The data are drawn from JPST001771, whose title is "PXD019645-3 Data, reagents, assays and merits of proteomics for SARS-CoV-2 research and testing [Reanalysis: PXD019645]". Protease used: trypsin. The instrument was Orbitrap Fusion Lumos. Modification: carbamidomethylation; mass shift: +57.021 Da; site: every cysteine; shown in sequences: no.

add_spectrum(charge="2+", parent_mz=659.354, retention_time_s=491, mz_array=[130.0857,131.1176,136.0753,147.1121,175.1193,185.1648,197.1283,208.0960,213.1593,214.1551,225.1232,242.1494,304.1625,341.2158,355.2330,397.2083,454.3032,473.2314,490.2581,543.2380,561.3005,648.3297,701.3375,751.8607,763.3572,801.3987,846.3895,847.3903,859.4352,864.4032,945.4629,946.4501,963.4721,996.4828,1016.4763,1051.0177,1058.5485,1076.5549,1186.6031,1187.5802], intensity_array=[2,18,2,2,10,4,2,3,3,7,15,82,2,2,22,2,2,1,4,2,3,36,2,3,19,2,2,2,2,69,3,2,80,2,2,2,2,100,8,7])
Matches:
  IQIVTDSASVER (99%)
Molecular formula: C55H96N16O21
Calculated mass: 1316.6936 Da
Share of listed intensity explained: 91%
Bond coverage: 9 of 11
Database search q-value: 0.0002
Precursor neutral mass: 1316.693 Da
Fragment assignments:
y1	175.12
int. IV-CO	185.16
int. IV	213.16
a2	214.16
b2-NH3	225.12
b2	242.15
y2	304.16
int. QIV	341.22
b3	355.23
b4	454.30
y4-NH3	473.23
y4	490.26
y5	561.30
y6	648.33
y7	763.36
y8-H2O	846.39
y8-H2O isotope	847.39
y8	864.40
y9-H2O	945.46
y9-NH3	946.45
y9	963.47
y10-H2O	1058.55
y10	1076.55
y11-H2O	1186.60
y11-NH3	1187.58